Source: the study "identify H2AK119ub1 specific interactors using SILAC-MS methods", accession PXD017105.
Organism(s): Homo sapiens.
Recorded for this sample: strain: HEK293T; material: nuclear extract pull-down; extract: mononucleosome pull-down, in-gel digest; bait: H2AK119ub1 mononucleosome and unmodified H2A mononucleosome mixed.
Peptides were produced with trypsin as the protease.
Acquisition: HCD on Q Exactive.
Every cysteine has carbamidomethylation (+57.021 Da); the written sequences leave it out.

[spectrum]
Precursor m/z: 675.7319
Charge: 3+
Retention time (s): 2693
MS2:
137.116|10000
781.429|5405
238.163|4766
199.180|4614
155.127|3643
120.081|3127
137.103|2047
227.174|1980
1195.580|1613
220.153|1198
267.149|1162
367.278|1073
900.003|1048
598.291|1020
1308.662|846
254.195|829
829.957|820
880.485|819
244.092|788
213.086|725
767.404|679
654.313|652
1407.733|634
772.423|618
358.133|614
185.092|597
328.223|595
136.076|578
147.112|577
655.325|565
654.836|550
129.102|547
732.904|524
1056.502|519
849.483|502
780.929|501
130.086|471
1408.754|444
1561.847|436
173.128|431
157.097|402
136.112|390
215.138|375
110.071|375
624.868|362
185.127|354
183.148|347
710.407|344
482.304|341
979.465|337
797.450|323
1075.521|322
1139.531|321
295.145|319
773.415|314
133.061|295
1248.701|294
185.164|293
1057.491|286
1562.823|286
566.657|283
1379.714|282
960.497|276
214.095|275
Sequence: LITK(+8)PSEGTTLR(+10)VEDLVK(+8)
Confidence: 99%
Modifications: a heavy SILAC label on K4, a heavy SILAC label on R12 and a heavy SILAC label on K18; Formula: C70[13C]18H155N15[15N]8O29; Theoretical neutral mass: 2024.1728 Da; Error: +0.5 ppm; Share of listed intensity explained: 50%; Cleavages seen: 10 of 17; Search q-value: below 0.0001; Source protein: Double-strand break repair protein MRE11 (MRE11, P49959); Species: Homo sapiens; Measured neutral mass: 2024.174 Da; Stretches of unproven order: S6-E7, G8-R12, V13-E14
Labelled peaks: {"y1": 155.127, "y2": 254.195, "y3": 367.278, "y4": 482.304, "y6": 710.407, "y11(2+)": 624.868, "y13(2+)": 732.904, "y14": 1561.847, "y14(2+)": 781.429, "y15(2+)": 849.483, "y15(3+)": 566.657, "y16(2+)": 900.003, "b2": 227.174, "b3": 328.223, "b15(2+)": 829.957, "y1-H2O": 137.116, "y14-H2O(2+)": 772.423, "a2": 199.180}